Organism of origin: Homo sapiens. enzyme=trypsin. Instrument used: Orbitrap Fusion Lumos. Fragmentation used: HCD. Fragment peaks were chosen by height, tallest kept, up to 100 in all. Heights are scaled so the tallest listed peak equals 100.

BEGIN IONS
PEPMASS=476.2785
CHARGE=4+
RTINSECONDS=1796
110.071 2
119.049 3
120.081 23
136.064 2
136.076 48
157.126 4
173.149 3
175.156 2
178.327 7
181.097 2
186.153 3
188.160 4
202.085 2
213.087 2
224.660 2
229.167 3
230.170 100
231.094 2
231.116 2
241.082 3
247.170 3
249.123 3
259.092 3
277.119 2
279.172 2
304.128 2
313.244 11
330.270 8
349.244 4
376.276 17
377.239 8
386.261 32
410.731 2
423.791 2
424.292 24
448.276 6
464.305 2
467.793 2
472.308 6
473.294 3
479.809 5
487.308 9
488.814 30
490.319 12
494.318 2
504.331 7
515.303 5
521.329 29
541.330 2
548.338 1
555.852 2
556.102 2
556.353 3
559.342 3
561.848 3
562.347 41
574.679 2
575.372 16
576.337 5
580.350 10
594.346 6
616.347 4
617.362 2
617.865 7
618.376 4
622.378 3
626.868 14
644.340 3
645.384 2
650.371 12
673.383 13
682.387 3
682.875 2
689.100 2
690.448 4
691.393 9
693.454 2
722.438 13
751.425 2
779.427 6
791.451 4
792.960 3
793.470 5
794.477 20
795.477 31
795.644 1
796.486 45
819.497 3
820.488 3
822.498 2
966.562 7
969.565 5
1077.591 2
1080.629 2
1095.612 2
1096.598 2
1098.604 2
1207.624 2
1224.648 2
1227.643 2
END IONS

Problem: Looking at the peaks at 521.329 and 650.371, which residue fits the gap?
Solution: Gap of 129.042 observed, consistent with residue mass 129.043 for glutamate (E).

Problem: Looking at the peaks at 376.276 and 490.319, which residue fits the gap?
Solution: They sit 114.043 apart, and that matches asparagine (N) (residue mass 114.043).

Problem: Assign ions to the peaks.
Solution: 376.276: y1 | 490.319: y2 | 424.292: y3++ | 488.814: y4++ | 562.347: y5++ | 626.868: y6++ | 691.393: y7++ | 580.350: y8+++ | 521.329: b2 | 650.371: b3 | 472.308: y2-H2O | 473.294: y2-NH3 | 479.809: y4-H2O++ | 617.865: y6-H2O++ | 682.387: y7-H2O++ | 682.875: y7-NH3++ | 622.378: a3 | 616.347: int(K(+229.16)EE) | 120.081: imm. F | 136.076: imm. Y | 230.170: cleaved tag

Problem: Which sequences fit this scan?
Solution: YK(+229.16)EEFEK(+229.16)NK(+229.16)
Assignment confidence: 0.99

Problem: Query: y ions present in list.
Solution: y1, y2, y3, y4, y5, y6, y7 and y8.

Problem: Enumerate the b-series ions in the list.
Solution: b2 and b3.

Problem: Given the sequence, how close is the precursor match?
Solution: The error is -0.9 ppm relative to the theoretical m/z of 476.2790.

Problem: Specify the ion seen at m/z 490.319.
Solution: m/z 490.319 is y2: the last 2 residues (NK), charge 1+.